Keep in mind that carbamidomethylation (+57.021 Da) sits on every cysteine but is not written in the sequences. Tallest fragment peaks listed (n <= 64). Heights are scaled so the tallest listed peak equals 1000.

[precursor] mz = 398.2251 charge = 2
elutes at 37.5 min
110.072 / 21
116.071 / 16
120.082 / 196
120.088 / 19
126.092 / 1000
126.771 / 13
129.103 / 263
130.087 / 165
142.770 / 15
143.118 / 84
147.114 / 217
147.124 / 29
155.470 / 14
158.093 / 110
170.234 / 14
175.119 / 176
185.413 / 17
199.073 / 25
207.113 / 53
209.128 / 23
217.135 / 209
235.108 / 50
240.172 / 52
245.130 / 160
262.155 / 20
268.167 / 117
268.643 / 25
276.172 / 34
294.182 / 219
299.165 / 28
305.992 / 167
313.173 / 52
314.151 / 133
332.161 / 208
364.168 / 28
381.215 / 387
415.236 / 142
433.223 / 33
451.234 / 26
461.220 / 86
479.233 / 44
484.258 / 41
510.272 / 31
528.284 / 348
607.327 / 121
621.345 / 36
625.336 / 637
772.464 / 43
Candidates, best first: {"(+42.01)-KPFSFK": 0.99}
Monoisotopic mass: 794.4327 Da
Matched intensity: 67%
Measured neutral mass: 794.436 Da
Annotation: 120.082 immonium F | 129.103 y1-H2O | 130.087 y1-NH3 | 143.118 a1 | 147.114 y1 | 207.113 int(FS-CO) | 217.135 int(PF-CO) | 235.108 int(FS) | 240.172 a2 | 245.130 int(PF) | 268.167 b2 | 276.172 y2-H2O | 294.182 y2 | 313.173 y5 2+ | 314.151 int(PFS-H2O) | 332.161 int(PFS) | 381.215 y3 | 415.236 b3 | 479.233 int(PFSF) | 484.258 b4-H2O | 510.272 y4-H2O | 528.284 y4 | 607.327 y5-H2O | 625.336 y5

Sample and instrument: Species sampled: Homo sapiens. Peptides were generated by digestion with trypsin. MS/MS fragmentation: HCD.